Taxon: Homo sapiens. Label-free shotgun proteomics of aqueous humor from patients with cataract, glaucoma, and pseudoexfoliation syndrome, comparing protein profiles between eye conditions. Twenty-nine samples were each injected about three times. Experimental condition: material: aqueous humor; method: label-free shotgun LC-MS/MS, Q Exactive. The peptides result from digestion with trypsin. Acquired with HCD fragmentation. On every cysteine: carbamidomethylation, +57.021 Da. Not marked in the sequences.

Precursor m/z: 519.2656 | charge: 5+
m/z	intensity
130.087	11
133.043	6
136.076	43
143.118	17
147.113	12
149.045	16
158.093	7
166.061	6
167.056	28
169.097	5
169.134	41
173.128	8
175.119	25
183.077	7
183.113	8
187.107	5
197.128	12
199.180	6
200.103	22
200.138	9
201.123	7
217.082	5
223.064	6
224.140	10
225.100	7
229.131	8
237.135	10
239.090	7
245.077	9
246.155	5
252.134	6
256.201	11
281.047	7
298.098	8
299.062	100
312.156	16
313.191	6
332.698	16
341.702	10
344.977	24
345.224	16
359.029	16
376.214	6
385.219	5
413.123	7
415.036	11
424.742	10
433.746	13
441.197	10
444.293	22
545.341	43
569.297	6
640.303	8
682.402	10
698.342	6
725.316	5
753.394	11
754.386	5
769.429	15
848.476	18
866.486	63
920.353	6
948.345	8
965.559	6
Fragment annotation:
- 133.043: imm. C(cam)
- 136.076: imm. Y
- 158.093: y1-NH3
- 175.119: y1
- 229.131: y2-NH3
- 246.155: y2
- 252.134: b2-NH3
- 312.156: PVD internal
- 332.698: y6-H2O^2+
- 341.702: y6^2+
- 345.224: y3
- 376.214: y7-H2O^2+
- 385.219: y7^2+
- 413.123: DCH internal
- 424.742: y8-H2O^2+
- 433.746: y8^2+
- 441.197: PVDE internal
- 444.293: y4
- 545.341: y5
- 682.402: y6
- 769.429: y7
- 848.476: y8-H2O
- 866.486: y8
- 965.559: y9
Peptide candidates:
* [+43.0058]-KPVDEYKDCHLAQVPSHTVVAR | probable, 90%
Modified residues: carbamylation on the N-terminus
Chemical formula: C112H178N34O35S
Theoretical neutral mass: 2591.2915 Da
Error: +0.1 ppm
From protein: Serotransferrin (TF, P02787)
Residues: 252-273
Protein's organism: Homo sapiens
Order not fixed by the main ion series: K1-Q13